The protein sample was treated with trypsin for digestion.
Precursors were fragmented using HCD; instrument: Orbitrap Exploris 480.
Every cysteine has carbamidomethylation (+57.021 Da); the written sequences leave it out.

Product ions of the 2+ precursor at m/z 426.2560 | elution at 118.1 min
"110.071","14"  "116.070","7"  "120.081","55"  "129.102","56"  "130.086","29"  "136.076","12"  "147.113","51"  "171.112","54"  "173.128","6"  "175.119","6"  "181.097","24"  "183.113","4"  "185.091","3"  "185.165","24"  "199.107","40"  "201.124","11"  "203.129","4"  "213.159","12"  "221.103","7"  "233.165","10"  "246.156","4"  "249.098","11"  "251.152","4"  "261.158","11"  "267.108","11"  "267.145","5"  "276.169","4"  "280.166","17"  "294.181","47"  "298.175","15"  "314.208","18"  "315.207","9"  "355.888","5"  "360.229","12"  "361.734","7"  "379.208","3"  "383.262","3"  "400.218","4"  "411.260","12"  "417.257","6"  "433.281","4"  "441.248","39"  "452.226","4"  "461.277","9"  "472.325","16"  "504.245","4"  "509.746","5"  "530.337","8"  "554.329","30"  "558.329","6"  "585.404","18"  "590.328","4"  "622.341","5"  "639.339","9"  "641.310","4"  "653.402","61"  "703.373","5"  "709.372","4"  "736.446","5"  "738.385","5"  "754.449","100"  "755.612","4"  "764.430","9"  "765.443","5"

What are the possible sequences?
PTVLFFK
Confidence: 0.99
Not ruled out: none in contention

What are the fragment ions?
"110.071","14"[none]  "116.070","7"[none]  "120.081","55"[Imm-F]  "129.102","56"[y1-H2O]  "130.086","29"[y1-NH3]  "136.076","12"[none]  "147.113","51"[y1]  "171.112","54"[a2]  "173.128","6"[int TV-CO]  "175.119","6"[none]  "181.097","24"[b2-H2O]  "183.113","4"[int TV-H2O]  "185.091","3"[none]  "185.165","24"[int VL-CO]  "199.107","40"[b2]  "201.124","11"[int TV]  "203.129","4"[none]  "213.159","12"[int VL]  "221.103","7"[none]  "233.165","10"[int LF-CO]  "246.156","4"[none]  "249.098","11"[none]  "251.152","4"[none]  "261.158","11"[int LF]  "267.108","11"[none]  "267.145","5"[none]  "276.169","4"[y2-H2O]  "280.166","17"[b3-H2O]  "294.181","47"[y2]  "298.175","15"[b3]  "314.208","18"[int TVL]  "315.207","9"[none]  "355.888","5"[none]  "360.229","12"[int VLF]  "361.734","7"[none]  "379.208","3"[none]  "383.262","3"[a4]  "400.218","4"[none]  "411.260","12"[b4]  "417.257","6"[none]  "433.281","4"[none]  "441.248","39"[y3]  "452.226","4"[none]  "461.277","9"[int TVLF]  "472.325","16"[none]  "504.245","4"[none]  "509.746","5"[none]  "530.337","8"[a5]  "554.329","30"[y4]  "558.329","6"[b5]  "585.404","18"[none]  "590.328","4"[none]  "622.341","5"[none]  "639.339","9"[none]  "641.310","4"[none]  "653.402","61"[y5]  "703.373","5"[none]  "709.372","4"[none]  "736.446","5"[none]  "738.385","5"[none]  "754.449","100"[y6]  "755.612","4"[none]  "764.430","9"[none]  "765.443","5"[none]

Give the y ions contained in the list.
y1, y2, y3, y4, y5 and y6.

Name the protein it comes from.
Thioredoxin (BT_2229, Q8A5L0, Bacteroides thetaiotaomicron), residues 73 to 79; it is shared, with other genes numbering 5.

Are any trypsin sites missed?
None were missed.

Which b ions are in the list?
b2, b3, b4 and b5.